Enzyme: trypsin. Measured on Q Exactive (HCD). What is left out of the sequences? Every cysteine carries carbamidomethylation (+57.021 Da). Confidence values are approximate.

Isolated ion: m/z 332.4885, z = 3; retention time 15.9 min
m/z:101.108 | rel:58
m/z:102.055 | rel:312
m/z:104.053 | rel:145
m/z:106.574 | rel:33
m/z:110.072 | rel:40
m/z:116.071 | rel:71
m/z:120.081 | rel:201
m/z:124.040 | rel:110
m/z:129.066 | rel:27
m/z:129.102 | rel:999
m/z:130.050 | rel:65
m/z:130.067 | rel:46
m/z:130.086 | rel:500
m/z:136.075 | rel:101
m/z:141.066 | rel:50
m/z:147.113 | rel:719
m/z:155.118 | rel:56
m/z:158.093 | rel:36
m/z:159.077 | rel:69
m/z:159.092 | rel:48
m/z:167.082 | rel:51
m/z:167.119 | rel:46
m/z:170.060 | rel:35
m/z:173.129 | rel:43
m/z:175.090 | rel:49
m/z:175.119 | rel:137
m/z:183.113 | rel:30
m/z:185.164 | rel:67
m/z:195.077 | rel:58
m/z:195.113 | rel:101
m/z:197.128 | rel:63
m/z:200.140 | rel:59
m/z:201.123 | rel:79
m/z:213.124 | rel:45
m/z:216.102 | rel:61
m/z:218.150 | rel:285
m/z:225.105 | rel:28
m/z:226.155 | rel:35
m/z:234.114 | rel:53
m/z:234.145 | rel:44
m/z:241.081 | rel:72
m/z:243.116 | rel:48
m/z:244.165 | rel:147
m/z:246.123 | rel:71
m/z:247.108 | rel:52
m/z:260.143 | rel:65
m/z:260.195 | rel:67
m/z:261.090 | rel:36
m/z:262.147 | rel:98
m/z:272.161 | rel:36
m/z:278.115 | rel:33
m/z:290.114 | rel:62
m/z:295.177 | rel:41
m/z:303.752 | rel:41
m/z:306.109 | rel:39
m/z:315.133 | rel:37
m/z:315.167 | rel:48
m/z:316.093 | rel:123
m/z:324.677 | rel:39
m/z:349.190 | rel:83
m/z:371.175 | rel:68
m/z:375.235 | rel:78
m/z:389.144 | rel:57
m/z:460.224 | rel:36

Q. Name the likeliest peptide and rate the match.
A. KMEEEMAK
How sure: probable

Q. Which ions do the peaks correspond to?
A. a1 at 101.108, imm. E at 102.055, imm. M at 104.053, y1-18 at 129.102, y1-17 at 130.086, y1 at 147.113, y2-18 at 200.140, y2-17 at 201.123, y2 at 218.150, b2-17 at 243.116, b2 at 260.143, b5-18^2+ at 315.133, y3 at 349.190, b3-18 at 371.175, y4-18 at 460.224